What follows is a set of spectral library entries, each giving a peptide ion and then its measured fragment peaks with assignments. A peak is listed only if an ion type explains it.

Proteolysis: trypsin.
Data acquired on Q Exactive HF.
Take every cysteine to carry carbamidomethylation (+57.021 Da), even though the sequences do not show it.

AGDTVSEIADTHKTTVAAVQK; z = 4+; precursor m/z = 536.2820
129.066 20 b2
129.102 16 y1-18
130.086 7 y1-17
147.113 15 y1
173.129 27 internal-TV-28
189.087 16 internal-DT-28
199.071 11 internal-DT-18
201.123 11 internal-TV
217.082 29 internal-DT
244.093 16 b3
256.093 8 internal-GDT-18
257.161 7 y2-18
258.145 11 y2-17
274.103 14 internal-GDT
275.171 13 y2
327.130 10 b4-18
345.140 14 b4
374.239 9 y3
426.198 10 b5-18
445.277 11 y4
516.314 23 y5
566.972 10 y16^3
592.339 17 y11^2
615.383 8 y6
642.271 8 b7-18
649.858 23 y12^2
660.280 6 b7
676.372 7 y13-18^2
685.375 67 y13^2
716.432 8 y7
741.917 46 y14^2
806.438 28 y15^2
817.477 16 y8
840.950 12 y16-18^2
849.954 100 y16^2
899.490 15 y17^2
945.576 10 y9
Confidence: 99%

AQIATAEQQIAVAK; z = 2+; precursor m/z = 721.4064
129.102 18 y1-18
147.113 9 y1
155.081 3 internal-AT-18
157.133 3 internal-IA-28
172.108 3 a2
173.092 3 internal-AT
183.076 20 b2-17
185.128 6 internal-IA
200.103 100 b2
218.150 14 y2
242.149 3 internal-QI
296.160 4 b3-17
313.186 32 b3
317.218 9 y3
356.228 3 a4
367.196 4 b4-17
384.224 9 b4
388.255 13 y4
501.338 7 y5
538.296 3 b6-18
612.848 3 y12-18^2
613.350 3 y12-18^2 M+1
629.398 3 y6
667.342 3 b7-18
712.398 7 precursor-18^2
757.456 8 y7
886.497 19 y8
957.533 21 y9
1058.582 31 y10
1111.607 3 y11-18
1129.620 43 y11
1224.686 3 y12-18
1242.703 18 y12
1243.707 20 y12 M+1
Confidence: 99%

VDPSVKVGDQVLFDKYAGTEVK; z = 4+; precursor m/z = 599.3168
129.102 81 y1-18
136.075 19 imm Y
147.113 24 y1
187.107 29 a2
215.102 29 b2
246.181 18 y2
476.268 16 y4
545.794 66 y20^4
546.045 58 y20^4 M+1
579.295 15 y10^2
604.329 21 y6
635.837 19 y11^2
685.366 13 y12^2
695.038 17 y19^3
727.390 100 y20^3
767.391 26 y7
835.422 17 y15^2
884.958 19 y16^2
949.004 13 y17^2
Confidence: 98%

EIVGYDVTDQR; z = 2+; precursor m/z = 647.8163
136.075 23 imm Y
175.119 12 y1
215.139 68 a2
225.123 9 b2-18
243.133 39 b2
303.177 51 y2
324.191 13 b3-18
336.118 7 internal-GYD
381.212 13 b4-18
418.203 6 y3
435.187 8 internal-VGYD
519.249 20 y4
562.281 16 b5
618.319 24 y5
733.346 55 y6
896.410 31 y7
953.430 100 y8
1052.497 43 y9
Confidence: 99%

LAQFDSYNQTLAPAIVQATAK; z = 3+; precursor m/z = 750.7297
120.081 4 imm F
129.102 19 y1-18
136.076 5 imm Y
141.102 7 internal-AP-28
157.133 10 a2
169.097 13 internal-AP
185.128 10 b2
187.144 5 internal-TL-28
215.139 6 internal-TL
218.150 5 y2
282.180 6 internal-LAP
313.186 12 b3
381.249 4 internal-PAIV
390.235 5 y4
449.771 39 y9^2
485.289 5 y10^2
518.292 8 y5
575.283 6 b5
580.344 5 internal-PAIVQA
617.361 18 y6
644.305 4 b6-18
730.443 15 y7
801.480 12 y8
825.373 6 b7
898.533 100 y9
969.570 30 y10
1067.477 4 b9
1082.655 10 y11
1150.515 15 b10-18
1168.524 8 b10
1183.702 4 y12
Confidence: 99%